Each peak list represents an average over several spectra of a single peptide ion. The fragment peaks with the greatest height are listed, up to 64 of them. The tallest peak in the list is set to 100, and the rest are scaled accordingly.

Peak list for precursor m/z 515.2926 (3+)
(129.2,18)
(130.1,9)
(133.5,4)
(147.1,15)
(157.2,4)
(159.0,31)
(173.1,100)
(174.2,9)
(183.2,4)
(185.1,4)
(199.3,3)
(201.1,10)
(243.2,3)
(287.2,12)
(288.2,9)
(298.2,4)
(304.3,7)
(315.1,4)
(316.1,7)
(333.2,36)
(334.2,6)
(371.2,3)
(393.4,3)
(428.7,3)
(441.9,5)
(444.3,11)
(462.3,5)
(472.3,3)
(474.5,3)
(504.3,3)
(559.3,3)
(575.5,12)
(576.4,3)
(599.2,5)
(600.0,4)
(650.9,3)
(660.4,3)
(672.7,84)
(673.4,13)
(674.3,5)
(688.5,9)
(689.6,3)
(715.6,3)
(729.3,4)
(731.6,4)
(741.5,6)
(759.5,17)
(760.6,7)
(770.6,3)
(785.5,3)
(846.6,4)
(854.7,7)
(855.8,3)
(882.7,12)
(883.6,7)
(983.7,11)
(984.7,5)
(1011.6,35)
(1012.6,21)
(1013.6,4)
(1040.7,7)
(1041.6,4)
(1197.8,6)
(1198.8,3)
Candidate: SLFRPTGPLLEWK (confidence 99%)
Modified residues: none
Share of listed intensity explained: 61%
Annotated peaks:
m/z 129.2: y1-18
m/z 147.1: y1
m/z 159.0: W immonium
m/z 173.1: a2
m/z 183.2: b2-18
m/z 201.1: b2
m/z 333.2: y2
m/z 393.4: y6^2
m/z 428.7: b8^2
m/z 444.3: y3-18
m/z 462.3: y3
m/z 472.3: y8^2
m/z 504.3: b4
m/z 575.5: y4
m/z 576.4: y4 13C
m/z 599.2: y10^2
m/z 672.7: y11^2
m/z 688.5: y5
m/z 689.6: y5 13C
m/z 741.5: b7-18
m/z 759.5: b7
m/z 760.6: b7 13C
m/z 785.5: y6
m/z 1040.7: y9
m/z 1041.6: y9 13C

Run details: The sample was sourced from Zea mays. How were the ions fragmented? By HCD. Low-resolution MS/MS; allow 0.5 m/z on fragment masses.